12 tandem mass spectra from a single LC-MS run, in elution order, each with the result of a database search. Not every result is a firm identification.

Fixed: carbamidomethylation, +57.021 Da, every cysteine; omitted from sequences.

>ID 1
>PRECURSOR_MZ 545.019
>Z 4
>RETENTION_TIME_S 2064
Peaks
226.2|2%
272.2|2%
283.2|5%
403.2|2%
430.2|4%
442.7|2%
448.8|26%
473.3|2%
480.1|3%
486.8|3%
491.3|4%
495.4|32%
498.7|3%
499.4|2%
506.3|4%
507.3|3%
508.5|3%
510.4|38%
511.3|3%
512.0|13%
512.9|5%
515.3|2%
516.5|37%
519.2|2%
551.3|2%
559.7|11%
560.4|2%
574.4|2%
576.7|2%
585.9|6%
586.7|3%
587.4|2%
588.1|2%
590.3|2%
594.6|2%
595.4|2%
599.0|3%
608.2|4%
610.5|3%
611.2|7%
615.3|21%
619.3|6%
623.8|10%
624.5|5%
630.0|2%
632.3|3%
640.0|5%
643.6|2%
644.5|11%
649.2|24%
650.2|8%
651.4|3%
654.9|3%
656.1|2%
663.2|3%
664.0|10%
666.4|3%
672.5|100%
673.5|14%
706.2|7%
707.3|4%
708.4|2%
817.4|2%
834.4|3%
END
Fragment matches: y11^2 = 672.5, y13^3 = 510.4, y8^2 = 495.4, y11^3 = 448.8, b5 = 649.2, y9^2 = 559.7, y10^2 = 623.8, b5 iso1 = 650.2, b6 = 706.2, b6 iso1 = 707.3, b7 = 834.4, y5 = 632.3, b3 = 403.2, b2 = 272.2
Top hit: DRMMN(+0.98)GKPKESRNQRSIE (95%)

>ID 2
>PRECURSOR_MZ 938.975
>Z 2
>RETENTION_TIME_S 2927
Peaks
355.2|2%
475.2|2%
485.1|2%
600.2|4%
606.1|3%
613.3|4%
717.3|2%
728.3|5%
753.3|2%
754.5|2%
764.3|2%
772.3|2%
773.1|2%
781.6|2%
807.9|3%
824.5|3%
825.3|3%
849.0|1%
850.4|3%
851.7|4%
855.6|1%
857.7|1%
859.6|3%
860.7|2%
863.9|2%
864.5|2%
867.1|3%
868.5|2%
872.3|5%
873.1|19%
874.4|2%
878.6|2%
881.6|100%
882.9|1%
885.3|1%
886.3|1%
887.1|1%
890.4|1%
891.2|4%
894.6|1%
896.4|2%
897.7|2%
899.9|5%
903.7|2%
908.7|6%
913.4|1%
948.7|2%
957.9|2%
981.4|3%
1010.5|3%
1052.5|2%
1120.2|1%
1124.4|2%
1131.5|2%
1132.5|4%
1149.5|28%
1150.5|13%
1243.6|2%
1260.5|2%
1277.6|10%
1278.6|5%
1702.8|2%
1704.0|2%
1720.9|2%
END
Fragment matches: y15^2 = 881.6, y10 = 1149.5, y10 iso1 = 1150.5, y11 = 1277.6, y15-H2O^2 = 872.3, b6 = 728.3, y11 iso1 = 1278.6, y10-NH3 = 1132.5, b5 = 600.2, y7-NH3 = 850.4, y8 = 981.4, b9 = 1010.5, y5 = 606.1, y11-NH3 = 1260.5, y12^2 = 717.3, y13^2 = 781.6, b15 = 1702.8, b8 = 896.4, b15 iso1 = 1704.0, y4 = 475.2, y6 = 753.3
Top hit: DLSQRKPANNFMATQR (99%)
Specificity: one end was not made by the enzyme

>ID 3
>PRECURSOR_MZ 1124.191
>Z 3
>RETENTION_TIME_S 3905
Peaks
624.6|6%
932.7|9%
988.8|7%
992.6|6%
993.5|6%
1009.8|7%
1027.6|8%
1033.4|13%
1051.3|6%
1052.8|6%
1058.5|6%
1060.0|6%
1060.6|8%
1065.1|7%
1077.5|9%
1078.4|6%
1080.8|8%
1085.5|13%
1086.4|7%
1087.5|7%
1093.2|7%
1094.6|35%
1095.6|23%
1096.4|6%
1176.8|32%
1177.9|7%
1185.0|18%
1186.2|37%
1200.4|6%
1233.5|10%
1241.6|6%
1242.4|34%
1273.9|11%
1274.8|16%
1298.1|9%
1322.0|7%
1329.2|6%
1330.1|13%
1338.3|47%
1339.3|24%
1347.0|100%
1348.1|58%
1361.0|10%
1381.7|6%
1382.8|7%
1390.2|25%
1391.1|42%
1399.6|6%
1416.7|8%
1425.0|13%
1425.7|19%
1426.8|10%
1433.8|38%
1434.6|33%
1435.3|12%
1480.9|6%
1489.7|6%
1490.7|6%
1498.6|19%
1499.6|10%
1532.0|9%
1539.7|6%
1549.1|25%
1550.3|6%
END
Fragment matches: y26^2 = 1347.0, y28^2 = 1433.8, y10 = 1094.6, y30^2 = 1549.1, y27^2 = 1390.2, y10 iso1 = 1095.6, y29^2 = 1498.6, y23^2 = 1185.0, b12-H2O or y24-NH3^2 = 1233.5, y10-NH3 = 1077.5, y25^2 = 1298.1, y20^2 = 1009.8, y10-NH3 iso1 = 1078.4, y21^2 = 1060.0, y24^2 = 1241.6
Top hit: DSATESSPLLSYTGNHNGAGTSKPVNNHGSIEQ via the M+1 peak (90%)

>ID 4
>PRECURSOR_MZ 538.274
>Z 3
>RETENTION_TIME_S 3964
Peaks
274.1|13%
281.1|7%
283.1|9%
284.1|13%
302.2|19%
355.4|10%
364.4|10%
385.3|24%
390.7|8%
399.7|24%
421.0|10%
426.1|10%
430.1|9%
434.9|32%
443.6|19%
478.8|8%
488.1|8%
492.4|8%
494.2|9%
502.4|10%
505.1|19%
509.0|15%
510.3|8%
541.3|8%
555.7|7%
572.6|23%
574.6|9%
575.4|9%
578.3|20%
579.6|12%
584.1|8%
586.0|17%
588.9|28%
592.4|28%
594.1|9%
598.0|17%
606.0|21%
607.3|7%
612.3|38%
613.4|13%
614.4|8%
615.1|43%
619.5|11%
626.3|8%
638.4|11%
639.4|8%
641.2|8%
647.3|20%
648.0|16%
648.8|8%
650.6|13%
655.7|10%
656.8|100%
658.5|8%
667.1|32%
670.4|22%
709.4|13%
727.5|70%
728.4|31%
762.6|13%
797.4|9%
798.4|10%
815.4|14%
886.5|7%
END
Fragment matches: y14^2 = 656.8, y7 = 727.5, b12^2 = 615.1, y6 = 612.3, y4 = 385.3, b12-H2O^2 = 606.0, b2 = 302.2, b8 = 815.4, b15^2 = 762.6, y7-H2O = 709.4, y6 iso1 = 613.4, a2 = 274.1, y8 = 798.4, b8-H2O = 797.4, y10^2 = 478.8, y5 = 541.3, b10-H2O^2 = 492.4, b9 = 886.5
Top hit: DWGKAVASAN(+0.98)ARPPTA (98%)

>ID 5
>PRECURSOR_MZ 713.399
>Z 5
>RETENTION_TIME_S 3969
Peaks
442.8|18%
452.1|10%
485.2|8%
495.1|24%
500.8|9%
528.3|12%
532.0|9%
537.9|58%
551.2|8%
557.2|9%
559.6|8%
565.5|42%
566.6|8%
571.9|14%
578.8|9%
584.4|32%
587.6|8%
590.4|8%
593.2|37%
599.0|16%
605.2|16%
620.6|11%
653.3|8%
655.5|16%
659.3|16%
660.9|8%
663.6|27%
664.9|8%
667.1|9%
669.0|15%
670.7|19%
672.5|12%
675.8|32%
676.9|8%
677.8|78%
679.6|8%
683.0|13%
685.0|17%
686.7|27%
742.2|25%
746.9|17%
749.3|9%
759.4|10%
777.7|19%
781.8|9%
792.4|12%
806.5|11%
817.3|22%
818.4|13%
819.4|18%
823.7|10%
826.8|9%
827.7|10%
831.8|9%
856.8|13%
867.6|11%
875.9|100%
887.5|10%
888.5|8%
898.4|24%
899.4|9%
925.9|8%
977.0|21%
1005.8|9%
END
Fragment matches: y15^2 = 875.9, b11^2 = 677.8, b5 = 584.4, y7 = 759.4, y8 = 887.5
Top hit: DALRKRLVTYHEQTTPVVEFYKKKGKWAAV via the M+1 peak (25%); anything else (75%)

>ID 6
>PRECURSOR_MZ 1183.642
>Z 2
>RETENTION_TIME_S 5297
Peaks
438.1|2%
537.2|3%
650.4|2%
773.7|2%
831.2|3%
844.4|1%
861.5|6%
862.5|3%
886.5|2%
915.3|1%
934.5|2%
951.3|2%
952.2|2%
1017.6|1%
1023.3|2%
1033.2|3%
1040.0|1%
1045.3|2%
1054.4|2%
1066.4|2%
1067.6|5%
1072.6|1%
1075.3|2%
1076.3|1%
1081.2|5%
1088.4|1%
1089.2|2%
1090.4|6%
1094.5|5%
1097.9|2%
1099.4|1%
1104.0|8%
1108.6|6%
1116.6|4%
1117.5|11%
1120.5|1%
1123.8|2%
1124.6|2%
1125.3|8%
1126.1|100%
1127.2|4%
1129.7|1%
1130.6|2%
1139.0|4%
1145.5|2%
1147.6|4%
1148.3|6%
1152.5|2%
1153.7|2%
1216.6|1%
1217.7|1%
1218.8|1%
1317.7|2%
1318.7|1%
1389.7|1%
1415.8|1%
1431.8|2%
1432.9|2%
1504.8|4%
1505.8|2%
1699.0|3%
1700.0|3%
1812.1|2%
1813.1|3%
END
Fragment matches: y21^2 = 1126.1, y21-NH3^2 = 1117.5, y8 = 861.5, b14 = 1504.8, y21-H2O^2 = 1116.6, y16-NH3 = 1699.0, y16-NH3 iso1 = 1700.0, y8 iso1 = 862.5, b5 = 537.2, y19^2 = 1033.2, b14 iso1 = 1505.8, y12 = 1317.7, y13 = 1431.8, y13 iso1 = 1432.9, y12 iso1 = 1318.7
Top hit: DGQHVIGARNTLLERQLFGAVA via the M+1 peak (90%); DGQHVIGARN(+0.98)TLLERQLFGAVA (5%)
Deamidation and a 13C precursor both add about 1 Da.

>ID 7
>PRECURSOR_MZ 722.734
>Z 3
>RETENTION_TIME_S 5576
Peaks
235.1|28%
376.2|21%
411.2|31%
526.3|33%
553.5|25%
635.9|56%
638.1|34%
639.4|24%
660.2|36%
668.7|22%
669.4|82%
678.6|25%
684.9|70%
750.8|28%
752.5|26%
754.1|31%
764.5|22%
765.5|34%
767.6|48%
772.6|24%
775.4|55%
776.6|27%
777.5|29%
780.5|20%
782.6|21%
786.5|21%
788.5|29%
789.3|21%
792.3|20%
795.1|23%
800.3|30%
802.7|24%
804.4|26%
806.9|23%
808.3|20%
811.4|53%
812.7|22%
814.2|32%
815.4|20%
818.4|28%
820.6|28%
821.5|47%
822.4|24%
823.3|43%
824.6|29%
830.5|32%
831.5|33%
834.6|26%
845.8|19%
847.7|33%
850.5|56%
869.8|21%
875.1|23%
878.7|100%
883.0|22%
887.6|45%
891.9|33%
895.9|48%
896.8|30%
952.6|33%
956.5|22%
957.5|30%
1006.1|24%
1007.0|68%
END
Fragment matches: b15^2 = 878.7, y14^2 = 767.6, y16^2 = 895.9, y12^2 = 660.2, y15^2 = 831.5, y5 = 526.3, y17^2 = 952.6, y4 = 411.2, a2 = 235.1, y7 = 752.5, b9^2 = 553.5, y6 = 639.4, b18^2 = 1006.1, b17^2 = 956.5, b13^2 = 764.5, b3 = 376.2
Top hit: DFLEQSKTRPLVLIN(+0.98)GVVH (98%)

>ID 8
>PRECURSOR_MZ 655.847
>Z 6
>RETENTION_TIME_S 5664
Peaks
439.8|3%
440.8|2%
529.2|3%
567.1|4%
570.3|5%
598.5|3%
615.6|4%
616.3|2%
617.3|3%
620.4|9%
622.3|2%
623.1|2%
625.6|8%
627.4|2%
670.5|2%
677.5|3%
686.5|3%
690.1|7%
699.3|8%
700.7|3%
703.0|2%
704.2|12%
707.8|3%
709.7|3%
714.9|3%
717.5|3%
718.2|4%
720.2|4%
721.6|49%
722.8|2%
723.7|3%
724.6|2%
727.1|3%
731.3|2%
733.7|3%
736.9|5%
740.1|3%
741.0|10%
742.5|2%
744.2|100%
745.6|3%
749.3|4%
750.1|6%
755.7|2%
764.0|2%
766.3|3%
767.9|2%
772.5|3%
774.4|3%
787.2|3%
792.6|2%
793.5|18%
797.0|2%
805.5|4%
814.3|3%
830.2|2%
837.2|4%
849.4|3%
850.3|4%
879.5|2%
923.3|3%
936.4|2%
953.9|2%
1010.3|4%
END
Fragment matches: y11^2 = 699.3, y10^2 = 625.6
Top hit: DVLSAVKACLEEKKISEALFLSTFGGKECRKCVR via the M+1 peak (90%)

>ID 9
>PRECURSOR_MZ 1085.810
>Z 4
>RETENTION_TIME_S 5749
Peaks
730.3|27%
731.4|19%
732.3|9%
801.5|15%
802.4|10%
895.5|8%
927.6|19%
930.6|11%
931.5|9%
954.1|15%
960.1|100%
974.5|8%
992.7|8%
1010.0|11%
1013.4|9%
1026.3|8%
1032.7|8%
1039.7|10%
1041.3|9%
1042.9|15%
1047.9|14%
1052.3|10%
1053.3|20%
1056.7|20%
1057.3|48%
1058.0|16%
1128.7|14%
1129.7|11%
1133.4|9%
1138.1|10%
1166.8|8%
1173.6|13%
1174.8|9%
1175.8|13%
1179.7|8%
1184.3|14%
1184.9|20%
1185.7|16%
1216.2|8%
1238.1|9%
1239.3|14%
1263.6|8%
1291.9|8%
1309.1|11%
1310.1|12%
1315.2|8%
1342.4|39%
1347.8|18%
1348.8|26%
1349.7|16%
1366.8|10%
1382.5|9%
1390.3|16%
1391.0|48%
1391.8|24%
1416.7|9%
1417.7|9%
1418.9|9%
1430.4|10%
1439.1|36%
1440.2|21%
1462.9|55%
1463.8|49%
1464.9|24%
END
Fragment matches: b13 = 1462.9, b13 iso1 = 1463.8, y27^2 = 1439.1, y7 = 730.3, b12 = 1348.8, y26^2 = 1390.3, b12 iso1 = 1349.7, y8 = 801.5, b10 = 1128.7, y22^2 = 1184.3, y11 = 1173.6, y9 = 930.6, b10 iso1 = 1129.7, b9-H2O = 1039.7, y8 iso1 = 802.4, y13 = 1416.7, y11 iso1 = 1174.8, y13 iso1 = 1417.7, b24^2 = 1291.9
Top hit: DPAIYERVLAGYNPPPFAPKSGIKIQVNENEEAPETAANK via the M+2 peak (85%); anything else (15%)

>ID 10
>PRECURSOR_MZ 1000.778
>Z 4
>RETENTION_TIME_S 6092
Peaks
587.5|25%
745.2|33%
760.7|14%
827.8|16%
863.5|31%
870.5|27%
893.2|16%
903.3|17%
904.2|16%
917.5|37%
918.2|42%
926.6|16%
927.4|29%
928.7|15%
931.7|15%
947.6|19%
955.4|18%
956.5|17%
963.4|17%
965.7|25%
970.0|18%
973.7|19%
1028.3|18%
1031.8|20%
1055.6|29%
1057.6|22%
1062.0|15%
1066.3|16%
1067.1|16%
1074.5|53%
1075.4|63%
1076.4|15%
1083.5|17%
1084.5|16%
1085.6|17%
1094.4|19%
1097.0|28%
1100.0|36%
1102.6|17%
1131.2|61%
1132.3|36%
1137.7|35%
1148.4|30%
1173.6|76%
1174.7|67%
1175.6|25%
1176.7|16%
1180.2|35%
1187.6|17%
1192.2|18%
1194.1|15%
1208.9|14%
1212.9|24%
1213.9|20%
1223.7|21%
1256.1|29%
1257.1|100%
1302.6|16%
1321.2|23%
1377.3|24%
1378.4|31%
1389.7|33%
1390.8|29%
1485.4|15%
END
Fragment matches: y10 = 1173.6, y10 iso1 = 1174.7, y20^2 = 1131.2, y19^2 = 1074.5, y29^3 = 1100.0, y30^3 = 1137.7, y31^3 = 1180.2, b13^2 = 745.2, y12 = 1389.7, y7 = 863.5, b20^2 = 1148.4, y22^2 = 1256.1, y12 iso1 = 1390.8, y10^2 = 587.5, y24^2 = 1377.3, y21^2 = 1212.9, y23^2 = 1321.2, b17^2 = 970.0, b19^2 = 1083.5, b16^2 = 926.6, y11 = 1302.6
Top hit: DFAKKLEAKSQLESYISNIETTISEPNVMMKLKRG via the M+1 peak (85%); anything else (15%)

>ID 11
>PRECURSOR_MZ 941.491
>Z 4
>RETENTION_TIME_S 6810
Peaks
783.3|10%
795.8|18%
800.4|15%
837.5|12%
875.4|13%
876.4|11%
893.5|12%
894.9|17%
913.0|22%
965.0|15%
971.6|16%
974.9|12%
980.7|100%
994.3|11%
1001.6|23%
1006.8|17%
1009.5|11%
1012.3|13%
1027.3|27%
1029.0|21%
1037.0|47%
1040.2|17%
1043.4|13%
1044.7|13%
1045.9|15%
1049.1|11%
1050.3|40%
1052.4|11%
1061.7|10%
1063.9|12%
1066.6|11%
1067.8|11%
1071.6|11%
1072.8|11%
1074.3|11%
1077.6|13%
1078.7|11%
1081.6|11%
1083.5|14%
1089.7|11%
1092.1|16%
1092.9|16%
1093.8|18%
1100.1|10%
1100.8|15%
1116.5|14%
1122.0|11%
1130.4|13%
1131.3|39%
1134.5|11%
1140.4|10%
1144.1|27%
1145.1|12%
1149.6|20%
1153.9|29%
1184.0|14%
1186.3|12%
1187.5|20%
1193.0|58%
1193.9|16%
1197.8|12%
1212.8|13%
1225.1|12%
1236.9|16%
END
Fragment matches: y22^2 or y32^3 = 1193.0, y19^2 = 1037.0, y29^3 = 1050.3, y21^2 = 1144.1, y20^2 = 1100.8, b20^2 = 1089.7
Top hit: DAWLEARGKTYSPSQIGGFILSKMRETASTYLGK via the M+1 peak (85%); anything else (15%)

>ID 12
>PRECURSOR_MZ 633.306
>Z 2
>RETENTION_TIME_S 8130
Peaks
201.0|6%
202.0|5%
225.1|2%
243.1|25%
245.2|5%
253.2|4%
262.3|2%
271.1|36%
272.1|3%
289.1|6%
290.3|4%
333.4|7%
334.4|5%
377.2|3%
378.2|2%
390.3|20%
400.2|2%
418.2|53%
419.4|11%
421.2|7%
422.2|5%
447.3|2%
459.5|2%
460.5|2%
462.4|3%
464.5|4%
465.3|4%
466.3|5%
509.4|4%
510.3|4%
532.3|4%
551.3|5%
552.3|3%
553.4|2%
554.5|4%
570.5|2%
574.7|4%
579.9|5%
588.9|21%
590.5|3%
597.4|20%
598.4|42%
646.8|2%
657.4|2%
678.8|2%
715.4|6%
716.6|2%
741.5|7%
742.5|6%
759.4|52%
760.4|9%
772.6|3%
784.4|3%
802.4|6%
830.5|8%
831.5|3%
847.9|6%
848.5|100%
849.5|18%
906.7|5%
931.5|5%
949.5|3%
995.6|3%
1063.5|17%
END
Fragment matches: y8 = 848.5, b3 = 418.2, b2 = 271.1, a2 = 243.1, a3 = 390.3, y8 iso1 = 849.5, b9 = 1063.5, b3 iso1 = 419.4, y8-H2O = 830.5, b7 = 802.4, b6 = 715.4, y5 = 551.3, b2-H2O = 253.2, y8-H2O iso1 = 831.5, y9 = 995.6, b7-H2O = 784.4, y5 iso1 = 552.3, b8 = 949.5, b3-H2O = 400.2, y4-NH3 = 447.3
Top hit: (+42.01)-DLFPEASFNLA (85%); anything else (15%)

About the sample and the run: Sampled organism(s): Schizosaccharomyces pombe OY26. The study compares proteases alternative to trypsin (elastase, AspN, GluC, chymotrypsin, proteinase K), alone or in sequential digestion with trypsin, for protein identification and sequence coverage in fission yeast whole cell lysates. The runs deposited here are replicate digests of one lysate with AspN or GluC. Conditions of this sample: strain: oy26; material: whole cell lysate; extract: in-gel digest with AspN. The protease used was Asp-N. Note that the data were acquired on LTQ Orbitrap Elite with CID fragmentation. Fragment tolerance: 0.5 m/z.